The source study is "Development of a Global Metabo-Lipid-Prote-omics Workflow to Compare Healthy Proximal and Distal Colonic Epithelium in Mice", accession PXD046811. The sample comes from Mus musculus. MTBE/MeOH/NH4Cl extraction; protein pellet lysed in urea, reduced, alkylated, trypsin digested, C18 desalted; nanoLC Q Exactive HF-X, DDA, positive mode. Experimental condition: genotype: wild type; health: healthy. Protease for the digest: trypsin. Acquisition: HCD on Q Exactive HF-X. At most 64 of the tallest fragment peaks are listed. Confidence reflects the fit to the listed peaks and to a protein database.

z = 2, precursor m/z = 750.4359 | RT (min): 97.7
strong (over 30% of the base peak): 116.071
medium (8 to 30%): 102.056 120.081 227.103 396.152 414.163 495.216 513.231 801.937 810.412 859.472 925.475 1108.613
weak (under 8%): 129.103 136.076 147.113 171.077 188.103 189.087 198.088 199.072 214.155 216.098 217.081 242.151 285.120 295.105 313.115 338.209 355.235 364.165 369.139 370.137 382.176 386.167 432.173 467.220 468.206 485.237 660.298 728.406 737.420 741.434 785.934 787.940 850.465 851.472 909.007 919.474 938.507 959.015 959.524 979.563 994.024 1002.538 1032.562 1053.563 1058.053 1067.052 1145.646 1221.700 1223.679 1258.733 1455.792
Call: QLLLINESIESIK
Match confidence: 90%
PTMs: none
Calculated mass: 1498.8607 Da
Precursor mass error: -2.3 ppm
Intensity explained: 13%
Bond coverage: 5 of 12
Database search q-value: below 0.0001
Protein match: Leucine rich adaptor protein 1-like (Lurap1l, Q8K2P1)
Organism: Mus musculus
Neutral mass: 1498.857 Da
Fragment assignments: immonium E = 102.06, y(1)-H2O = 129.10, y(8) = 919.47, y(9) = 1032.56, b(3) = 355.24, b(2) = 242.15, a(2) = 214.16, precursor-H2O 2+ = 741.43, y(10) = 1145.65, y(11) = 1258.73, b(3)-NH3 = 338.21, y(1) = 147.11